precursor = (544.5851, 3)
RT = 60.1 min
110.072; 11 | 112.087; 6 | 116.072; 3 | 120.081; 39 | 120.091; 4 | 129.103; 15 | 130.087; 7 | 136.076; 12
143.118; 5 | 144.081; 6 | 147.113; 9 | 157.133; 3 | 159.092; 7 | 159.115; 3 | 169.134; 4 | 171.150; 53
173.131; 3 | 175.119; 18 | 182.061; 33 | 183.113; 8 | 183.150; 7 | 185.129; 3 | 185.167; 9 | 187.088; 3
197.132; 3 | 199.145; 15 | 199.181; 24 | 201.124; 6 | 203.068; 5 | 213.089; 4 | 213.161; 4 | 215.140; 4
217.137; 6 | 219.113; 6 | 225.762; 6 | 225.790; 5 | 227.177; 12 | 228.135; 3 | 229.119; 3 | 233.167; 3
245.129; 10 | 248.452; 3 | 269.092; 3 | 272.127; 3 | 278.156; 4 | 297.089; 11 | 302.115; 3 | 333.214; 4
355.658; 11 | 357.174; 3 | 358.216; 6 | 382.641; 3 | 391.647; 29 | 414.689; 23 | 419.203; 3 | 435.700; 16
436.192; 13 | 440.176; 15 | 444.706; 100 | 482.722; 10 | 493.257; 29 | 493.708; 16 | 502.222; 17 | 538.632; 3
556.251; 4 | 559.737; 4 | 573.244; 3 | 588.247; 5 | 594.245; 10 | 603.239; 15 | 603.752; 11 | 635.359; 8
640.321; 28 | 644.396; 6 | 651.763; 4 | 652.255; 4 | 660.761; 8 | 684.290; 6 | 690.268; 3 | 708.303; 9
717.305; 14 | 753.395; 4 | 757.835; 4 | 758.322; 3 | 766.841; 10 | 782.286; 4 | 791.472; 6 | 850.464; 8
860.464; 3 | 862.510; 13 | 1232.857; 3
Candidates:
  VVLDSDDPLFGGFGR + a calcium ion in place of two protons (+37.947 Da) (site open), 90%
Peak annotations:
112.087 → Imm-R-NH3
120.081 → Imm-F
171.150 → a2+
175.119 → y1+
199.145 → b2+
358.216 → internal-PLF
419.203 → y4-NH3+
493.257 → y5+
493.708 → y9-NH3++
502.222 → y9++
559.737 → y10++
594.245 → y11-H2O++
603.239 → y11++
640.321 → y6+
651.763 → y12-H2O++
652.255 → y12-NH3++
660.761 → y12++
708.303 → y13-H2O++
717.305 → y13++
753.395 → y7+
757.835 → y14-H2O++
758.322 → y14-NH3++
766.841 → y14++
782.286 → b7+
850.464 → y8+

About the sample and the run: The digestion used trypsin. MS/MS fragmentation: HCD.